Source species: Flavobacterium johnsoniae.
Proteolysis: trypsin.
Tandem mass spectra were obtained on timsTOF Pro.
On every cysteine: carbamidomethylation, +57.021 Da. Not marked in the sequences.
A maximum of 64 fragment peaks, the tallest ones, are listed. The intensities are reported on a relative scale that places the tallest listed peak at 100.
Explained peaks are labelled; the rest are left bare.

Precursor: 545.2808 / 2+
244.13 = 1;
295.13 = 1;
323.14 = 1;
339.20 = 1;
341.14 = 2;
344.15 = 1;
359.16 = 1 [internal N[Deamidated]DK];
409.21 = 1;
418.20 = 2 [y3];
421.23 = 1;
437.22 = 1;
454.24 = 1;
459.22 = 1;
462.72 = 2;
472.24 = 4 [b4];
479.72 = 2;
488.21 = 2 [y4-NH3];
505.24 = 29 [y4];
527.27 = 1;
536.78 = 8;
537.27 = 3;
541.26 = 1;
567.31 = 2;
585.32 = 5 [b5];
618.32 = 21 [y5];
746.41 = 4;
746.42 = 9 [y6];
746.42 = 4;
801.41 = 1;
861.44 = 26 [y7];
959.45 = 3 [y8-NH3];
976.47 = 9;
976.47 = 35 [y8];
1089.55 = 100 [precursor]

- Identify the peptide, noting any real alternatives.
    IN[Deamidated]DKLSQDR (0.99)